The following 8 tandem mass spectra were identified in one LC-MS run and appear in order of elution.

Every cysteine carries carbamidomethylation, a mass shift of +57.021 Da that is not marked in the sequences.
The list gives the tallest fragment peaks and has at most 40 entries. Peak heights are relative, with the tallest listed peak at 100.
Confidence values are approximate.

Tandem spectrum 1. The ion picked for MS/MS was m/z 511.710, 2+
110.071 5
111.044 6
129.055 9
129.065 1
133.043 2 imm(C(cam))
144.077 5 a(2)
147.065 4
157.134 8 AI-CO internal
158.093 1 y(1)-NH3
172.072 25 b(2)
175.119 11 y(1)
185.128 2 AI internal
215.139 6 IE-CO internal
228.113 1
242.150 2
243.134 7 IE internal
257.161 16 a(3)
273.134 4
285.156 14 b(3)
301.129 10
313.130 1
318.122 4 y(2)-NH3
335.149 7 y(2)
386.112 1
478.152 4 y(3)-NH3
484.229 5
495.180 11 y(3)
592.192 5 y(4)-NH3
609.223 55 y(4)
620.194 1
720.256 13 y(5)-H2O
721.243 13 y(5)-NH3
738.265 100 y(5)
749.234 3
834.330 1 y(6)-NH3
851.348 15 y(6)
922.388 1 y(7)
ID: [Carbamyl]-GAIENCCR
Confidence: 99%
Monoisotopic mass: 1021.4069 Da
Source protein: Insulin-like growth factor 2 mRNA-binding protein 1 (IGF2BP1, Q9NZI8)
Organism: Homo sapiens
Measured neutral mass: 1021.405 Da

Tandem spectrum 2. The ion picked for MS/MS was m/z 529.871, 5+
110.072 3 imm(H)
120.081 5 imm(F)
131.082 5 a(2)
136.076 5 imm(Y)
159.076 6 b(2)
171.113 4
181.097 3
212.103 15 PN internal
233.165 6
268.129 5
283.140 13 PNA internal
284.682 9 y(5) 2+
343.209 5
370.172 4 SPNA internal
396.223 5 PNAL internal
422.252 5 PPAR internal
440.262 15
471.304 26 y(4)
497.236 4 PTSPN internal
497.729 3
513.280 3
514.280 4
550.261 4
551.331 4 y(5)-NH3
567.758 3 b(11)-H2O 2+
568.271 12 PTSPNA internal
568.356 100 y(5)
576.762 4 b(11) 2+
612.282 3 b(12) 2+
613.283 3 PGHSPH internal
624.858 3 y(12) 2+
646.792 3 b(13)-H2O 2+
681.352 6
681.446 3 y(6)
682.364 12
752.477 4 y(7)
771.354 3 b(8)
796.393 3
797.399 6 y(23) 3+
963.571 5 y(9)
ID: ASPGHSPHYFAASSPTSPNALPPARK
Confidence: 90%
Monoisotopic mass: 2644.3146 Da
Source protein: Nuclear pore membrane glycoprotein 210 (NUP210, Q8TEM1)
Organism: Homo sapiens
Measured neutral mass: 2644.319 Da

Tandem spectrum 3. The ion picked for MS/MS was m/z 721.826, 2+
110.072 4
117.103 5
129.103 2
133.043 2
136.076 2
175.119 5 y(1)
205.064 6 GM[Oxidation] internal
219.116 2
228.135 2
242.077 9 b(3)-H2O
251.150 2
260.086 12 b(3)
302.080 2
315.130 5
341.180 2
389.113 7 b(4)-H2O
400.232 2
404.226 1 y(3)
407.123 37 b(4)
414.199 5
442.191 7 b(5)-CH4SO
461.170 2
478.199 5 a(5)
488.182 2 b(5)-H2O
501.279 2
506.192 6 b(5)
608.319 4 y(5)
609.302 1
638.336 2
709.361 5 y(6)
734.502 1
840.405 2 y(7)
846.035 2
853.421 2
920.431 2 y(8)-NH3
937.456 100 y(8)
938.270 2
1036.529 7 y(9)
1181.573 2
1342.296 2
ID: DSGM[Oxidation]VPMTGFTQR
Confidence: 99%
Monoisotopic mass: 1441.6330 Da
Source protein: Muskelin (MKLN1, Q9UL63)
Organism: Homo sapiens
Measured neutral mass: 1441.637 Da

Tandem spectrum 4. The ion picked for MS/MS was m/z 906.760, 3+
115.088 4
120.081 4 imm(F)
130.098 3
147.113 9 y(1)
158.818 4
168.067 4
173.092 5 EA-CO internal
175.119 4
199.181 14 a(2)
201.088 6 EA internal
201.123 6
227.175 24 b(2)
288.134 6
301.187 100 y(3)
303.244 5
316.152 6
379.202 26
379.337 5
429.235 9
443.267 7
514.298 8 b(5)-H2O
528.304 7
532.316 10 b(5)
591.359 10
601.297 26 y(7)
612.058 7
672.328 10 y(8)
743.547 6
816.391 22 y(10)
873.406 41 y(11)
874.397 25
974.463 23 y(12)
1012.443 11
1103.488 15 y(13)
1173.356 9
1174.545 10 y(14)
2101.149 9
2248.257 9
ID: LLASFPSAGEQGGEAGAAETGGSAGAGDPGK with an M+1 precursor
Confidence: 90%
Monoisotopic mass: 2716.2576 Da
Source protein: Transforming acidic coiled-coil-containing protein 2 (TACC2, O95359)
Organism: Homo sapiens
Measured neutral mass: 2717.258 Da (M+1 peak)

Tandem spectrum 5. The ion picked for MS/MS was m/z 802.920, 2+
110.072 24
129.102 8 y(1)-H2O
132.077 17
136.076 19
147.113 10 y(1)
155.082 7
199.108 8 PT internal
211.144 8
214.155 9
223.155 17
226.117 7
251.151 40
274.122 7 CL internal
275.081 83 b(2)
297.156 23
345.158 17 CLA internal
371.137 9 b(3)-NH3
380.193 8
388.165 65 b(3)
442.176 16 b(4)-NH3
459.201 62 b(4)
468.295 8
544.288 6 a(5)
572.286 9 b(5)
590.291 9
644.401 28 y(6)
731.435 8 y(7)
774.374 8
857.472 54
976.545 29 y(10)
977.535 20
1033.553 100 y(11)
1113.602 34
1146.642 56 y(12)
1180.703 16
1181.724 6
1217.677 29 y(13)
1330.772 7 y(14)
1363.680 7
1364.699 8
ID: NCLALGGSTSPTSVIK
Confidence: 99%
Monoisotopic mass: 1603.8240 Da
Source protein: Methylcytosine dioxygenase TET1 (TET1, Q8NFU7)
Organism: Homo sapiens
Measured neutral mass: 1603.825 Da

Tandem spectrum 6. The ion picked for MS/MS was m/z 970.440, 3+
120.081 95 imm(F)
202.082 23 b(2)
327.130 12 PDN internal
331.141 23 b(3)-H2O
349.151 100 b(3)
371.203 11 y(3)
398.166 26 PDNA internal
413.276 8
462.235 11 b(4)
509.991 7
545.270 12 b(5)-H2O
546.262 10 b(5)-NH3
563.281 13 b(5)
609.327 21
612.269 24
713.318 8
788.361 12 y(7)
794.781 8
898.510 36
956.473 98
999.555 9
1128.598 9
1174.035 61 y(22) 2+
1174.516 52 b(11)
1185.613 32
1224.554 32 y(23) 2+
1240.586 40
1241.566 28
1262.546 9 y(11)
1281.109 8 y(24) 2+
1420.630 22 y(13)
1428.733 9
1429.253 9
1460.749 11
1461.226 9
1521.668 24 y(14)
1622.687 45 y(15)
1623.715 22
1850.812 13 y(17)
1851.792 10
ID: NSFLTPDNAVDITTGTNSCLSNSEHSK
Confidence: 90%
Monoisotopic mass: 2908.3145 Da
Source protein: Zinc finger and BTB domain-containing protein 39 (ZBTB39, O15060)
Organism: Homo sapiens
Measured neutral mass: 2908.298 Da

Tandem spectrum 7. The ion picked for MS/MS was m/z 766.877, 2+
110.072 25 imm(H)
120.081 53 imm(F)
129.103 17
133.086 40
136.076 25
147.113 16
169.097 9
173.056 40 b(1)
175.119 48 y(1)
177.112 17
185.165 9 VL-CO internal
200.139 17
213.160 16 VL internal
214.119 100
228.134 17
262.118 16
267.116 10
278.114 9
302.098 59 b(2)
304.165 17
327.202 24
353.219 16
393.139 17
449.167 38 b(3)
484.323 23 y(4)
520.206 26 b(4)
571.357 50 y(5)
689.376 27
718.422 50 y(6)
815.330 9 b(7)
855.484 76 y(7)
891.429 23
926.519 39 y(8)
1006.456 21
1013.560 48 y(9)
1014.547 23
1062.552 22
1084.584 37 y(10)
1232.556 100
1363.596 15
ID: [Carbamyl]-EEFASAHFSPVLR
Confidence: 99%
Monoisotopic mass: 1531.7419 Da
Source protein: Telomere length regulation protein TEL2 homolog (TELO2, Q9Y4R8)
Organism: Homo sapiens
Measured neutral mass: 1531.739 Da

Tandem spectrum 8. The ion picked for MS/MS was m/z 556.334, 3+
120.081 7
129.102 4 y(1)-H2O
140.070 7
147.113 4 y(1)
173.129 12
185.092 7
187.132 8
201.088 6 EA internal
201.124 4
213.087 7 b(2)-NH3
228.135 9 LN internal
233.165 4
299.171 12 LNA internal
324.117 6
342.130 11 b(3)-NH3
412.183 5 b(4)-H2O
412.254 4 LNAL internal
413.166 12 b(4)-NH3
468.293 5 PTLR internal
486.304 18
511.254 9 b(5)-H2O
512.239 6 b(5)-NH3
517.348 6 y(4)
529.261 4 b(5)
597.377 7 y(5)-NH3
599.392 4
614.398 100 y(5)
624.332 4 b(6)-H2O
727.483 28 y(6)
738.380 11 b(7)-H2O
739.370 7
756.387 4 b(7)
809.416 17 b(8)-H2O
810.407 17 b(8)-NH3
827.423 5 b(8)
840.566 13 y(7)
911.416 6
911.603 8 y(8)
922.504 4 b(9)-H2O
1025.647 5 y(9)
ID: QTEAVLNALLPTLRK
Confidence: 99%
Monoisotopic mass: 1665.9778 Da
Source protein: Kinesin-like protein KIF18A (KIF18A, Q8NI77)
Organism: Homo sapiens
Measured neutral mass: 1665.980 Da

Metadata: Sample origin: Homo sapiens. Method study testing whether an ultra-tolerant (±500 Da) Sequest database search can assign the many unmatched MS/MS spectra in shotgun proteomics as peptides carrying known or unknown modifications. A deep HEK293T cell proteome dataset, fractionated into 12 fractions each acquired twice, served as test data. Recorded for this sample: strain: HEK293T; material: cells; method: Q Exactive, data-dependent MS/MS. Cleaved with trypsin. Precursors were fragmented using HCD.